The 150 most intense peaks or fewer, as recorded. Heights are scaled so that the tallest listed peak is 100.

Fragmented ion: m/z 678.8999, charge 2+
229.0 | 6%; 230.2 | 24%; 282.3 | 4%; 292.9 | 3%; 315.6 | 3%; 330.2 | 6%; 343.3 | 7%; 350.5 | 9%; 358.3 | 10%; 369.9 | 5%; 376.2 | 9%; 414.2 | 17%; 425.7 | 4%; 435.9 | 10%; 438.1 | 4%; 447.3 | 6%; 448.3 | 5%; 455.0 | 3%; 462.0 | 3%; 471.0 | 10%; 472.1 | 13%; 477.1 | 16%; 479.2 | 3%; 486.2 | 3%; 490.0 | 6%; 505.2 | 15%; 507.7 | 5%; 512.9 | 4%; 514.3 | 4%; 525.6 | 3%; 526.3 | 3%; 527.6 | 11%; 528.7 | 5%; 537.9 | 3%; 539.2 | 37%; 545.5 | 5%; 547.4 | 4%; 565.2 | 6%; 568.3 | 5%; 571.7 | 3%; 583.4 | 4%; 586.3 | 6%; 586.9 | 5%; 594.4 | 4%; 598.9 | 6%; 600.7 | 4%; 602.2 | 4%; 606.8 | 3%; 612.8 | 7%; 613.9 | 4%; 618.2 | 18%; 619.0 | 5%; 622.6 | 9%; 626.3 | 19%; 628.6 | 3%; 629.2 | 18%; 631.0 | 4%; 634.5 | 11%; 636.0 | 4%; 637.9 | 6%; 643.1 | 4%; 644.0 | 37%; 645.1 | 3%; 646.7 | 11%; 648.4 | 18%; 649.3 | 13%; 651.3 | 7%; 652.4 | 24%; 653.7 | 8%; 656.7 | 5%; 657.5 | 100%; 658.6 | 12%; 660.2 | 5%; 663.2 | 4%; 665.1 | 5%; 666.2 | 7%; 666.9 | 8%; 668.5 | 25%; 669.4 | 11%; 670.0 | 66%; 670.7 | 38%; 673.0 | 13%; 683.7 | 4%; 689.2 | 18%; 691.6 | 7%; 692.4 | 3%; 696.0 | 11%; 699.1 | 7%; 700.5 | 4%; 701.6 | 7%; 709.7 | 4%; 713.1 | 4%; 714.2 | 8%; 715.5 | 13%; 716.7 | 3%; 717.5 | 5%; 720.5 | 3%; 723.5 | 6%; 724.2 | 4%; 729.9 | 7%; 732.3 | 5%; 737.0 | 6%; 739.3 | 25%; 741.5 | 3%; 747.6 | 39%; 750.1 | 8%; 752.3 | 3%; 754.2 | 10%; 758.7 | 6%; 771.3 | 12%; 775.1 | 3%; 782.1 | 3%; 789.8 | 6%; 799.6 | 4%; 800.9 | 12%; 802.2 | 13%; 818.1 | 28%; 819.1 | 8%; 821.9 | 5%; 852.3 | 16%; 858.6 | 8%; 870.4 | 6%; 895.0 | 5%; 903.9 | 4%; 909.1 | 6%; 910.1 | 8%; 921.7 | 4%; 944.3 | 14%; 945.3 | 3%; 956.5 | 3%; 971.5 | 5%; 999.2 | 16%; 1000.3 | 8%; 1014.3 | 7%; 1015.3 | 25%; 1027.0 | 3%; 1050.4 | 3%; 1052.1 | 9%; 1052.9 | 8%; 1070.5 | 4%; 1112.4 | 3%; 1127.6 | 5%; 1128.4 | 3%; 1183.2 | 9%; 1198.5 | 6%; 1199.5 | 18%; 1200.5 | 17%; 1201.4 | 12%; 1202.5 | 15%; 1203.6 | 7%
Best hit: [TMT6plex]-QFLAEYK[TMT6plex] 95%
Modified residues: a TMT 6/10/11-plex tag on the N-terminus and a TMT 6/10/11-plex tag on K7
Chemical formula: C59[13C]8H103N11[15N]2O16
Calculated mass: 1355.7855 Da
Precursor mass error: -0.2 ppm
Share of listed intensity explained: 21%
Source protein: Serine/threonine-protein kinase SMG1 (Smg1, Q8BKX6)
Protein positions: 3451-3457
Residues the ladder does not order: Q1-F2
Ions assigned:
- 376.2: y(1)
- 539.2: y(2)
- 739.3: y(4)
- 852.3: y(5)
- 505.2: b(2)
- 618.2: b(3)
- 689.2: b(4)
- 818.1: b(5)
- 477.1: a(2)
- 358.3: b(1) or y(1)-H2O
- 670.0: parent-H2O^2
- 670.7: parent-NH3^2
- 819.1: b(5) M+1

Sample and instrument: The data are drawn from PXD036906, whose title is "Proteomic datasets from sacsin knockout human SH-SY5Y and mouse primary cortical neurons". Sampled organism(s): Mus musculus. The peptides result from digestion with trypsin. The spectra were recorded with CID fragmentation. Fragment tolerance: 0.5 m/z.